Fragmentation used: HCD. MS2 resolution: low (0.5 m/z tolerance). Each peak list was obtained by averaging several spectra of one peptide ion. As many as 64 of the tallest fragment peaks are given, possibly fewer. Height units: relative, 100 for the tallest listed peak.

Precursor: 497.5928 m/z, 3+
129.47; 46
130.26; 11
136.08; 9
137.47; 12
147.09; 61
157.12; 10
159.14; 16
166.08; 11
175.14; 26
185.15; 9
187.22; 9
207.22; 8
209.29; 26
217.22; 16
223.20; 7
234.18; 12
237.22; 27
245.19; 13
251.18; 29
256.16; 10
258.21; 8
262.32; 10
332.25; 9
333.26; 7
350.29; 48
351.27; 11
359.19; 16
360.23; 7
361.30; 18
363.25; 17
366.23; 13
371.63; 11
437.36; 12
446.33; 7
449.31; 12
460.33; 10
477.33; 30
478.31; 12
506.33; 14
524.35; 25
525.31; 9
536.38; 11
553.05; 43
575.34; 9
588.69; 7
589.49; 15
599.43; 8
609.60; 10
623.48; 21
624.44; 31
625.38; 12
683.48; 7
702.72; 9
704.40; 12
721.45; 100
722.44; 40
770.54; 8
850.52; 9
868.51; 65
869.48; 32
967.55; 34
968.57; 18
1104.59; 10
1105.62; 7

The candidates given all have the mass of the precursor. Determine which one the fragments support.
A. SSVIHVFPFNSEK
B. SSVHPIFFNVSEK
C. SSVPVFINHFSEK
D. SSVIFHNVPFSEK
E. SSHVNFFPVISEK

A
b and y ions matched: 17 for A, 5 for B, 7 for C, 7 for D and 6 for E.

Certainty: confident
Matched peaks:
ion	m/z
y1	147.09
b2-H2O	157.12
b2	175.14
b3-H2O	256.16
y2-H2O	258.21
y6^2	361.30
y3	363.25
y4	477.33
y4 M+1	478.31
b5-H2O	506.33
b5	524.35
b5 M+1	525.31
y9^2	553.05
b11-H2O^2	599.43
y10^2	609.60
b6	623.48
y5	624.44
y5 M+1	625.38
y12^2	702.72
y6-NH3	704.40
y6	721.45
y6 M+1	722.44
b7	770.54
y7-H2O	850.52
y7	868.51
y7 M+1	869.48
y8	967.55
y8 M+1	968.57
y9	1104.59
y9 M+1	1105.62